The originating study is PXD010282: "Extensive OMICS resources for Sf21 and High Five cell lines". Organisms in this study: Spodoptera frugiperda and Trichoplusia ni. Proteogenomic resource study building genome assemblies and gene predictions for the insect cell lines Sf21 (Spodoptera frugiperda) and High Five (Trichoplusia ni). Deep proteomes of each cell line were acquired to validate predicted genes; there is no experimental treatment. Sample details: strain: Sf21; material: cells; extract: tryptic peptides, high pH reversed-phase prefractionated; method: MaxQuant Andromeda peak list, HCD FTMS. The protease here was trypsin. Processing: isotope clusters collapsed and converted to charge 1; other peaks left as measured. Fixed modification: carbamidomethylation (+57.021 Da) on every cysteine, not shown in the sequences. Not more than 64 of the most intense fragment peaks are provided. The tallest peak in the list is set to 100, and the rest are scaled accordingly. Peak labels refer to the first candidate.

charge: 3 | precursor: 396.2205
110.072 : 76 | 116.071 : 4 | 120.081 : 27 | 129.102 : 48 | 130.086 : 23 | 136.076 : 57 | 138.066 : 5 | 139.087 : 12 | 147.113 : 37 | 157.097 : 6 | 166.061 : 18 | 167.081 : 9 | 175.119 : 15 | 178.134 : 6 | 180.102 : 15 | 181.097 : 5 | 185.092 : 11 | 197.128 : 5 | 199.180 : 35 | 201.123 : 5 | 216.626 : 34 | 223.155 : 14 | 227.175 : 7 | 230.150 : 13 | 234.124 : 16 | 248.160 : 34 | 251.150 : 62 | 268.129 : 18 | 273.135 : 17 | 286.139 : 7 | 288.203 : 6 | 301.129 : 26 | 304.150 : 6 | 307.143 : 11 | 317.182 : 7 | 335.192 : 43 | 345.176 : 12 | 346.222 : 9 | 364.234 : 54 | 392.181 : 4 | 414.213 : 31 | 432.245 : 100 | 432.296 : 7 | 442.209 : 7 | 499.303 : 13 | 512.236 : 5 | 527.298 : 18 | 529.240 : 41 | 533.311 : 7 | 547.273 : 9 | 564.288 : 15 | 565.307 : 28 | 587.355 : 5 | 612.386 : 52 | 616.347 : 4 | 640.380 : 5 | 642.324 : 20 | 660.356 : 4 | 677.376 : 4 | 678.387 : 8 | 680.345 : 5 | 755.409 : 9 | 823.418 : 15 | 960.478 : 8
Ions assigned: 147.11 = y1+, 248.16 = y2+, 335.19 = y3+, 432.25 = y4+, 216.63 = y4++, 547.27 = y5+, 660.36 = y6+, 823.42 = y7+, 960.48 = y8+, 227.18 = b2+, 364.23 = b3+, 527.30 = b4+, 640.38 = b5+, 755.41 = b6+, 129.10 = y1-H2O+, 130.09 = y1-NH3+, 230.15 = y2-H2O+, 116.07 = y2-NH3++, 317.18 = y3-H2O+, 346.22 = b3-H2O+, 199.18 = a2+, 499.30 = a4+, 612.39 = a5+, 157.10 = PS-CO internal, 167.08 = PS-H2O internal, 185.09 = PS internal, 223.16 = LH-CO internal, 251.15 = LH internal, 268.13 = PST-H2O internal, 273.14 = HY-CO internal, 286.14 = PST internal, 301.13 = HY internal, 392.18 = YLD internal, 414.21 = LHY internal, 529.24 = HYLD internal, 110.07 = Imm-H, 136.08 = Imm-Y
Interpretation: LLHYLDPSTK (0.99)
Elemental formula: C55H87N13O16
Calculated mass: 1185.6394 Da
Mass error: +0.2 ppm
Matched intensity: 78%
Bonds covered: 8 of 9
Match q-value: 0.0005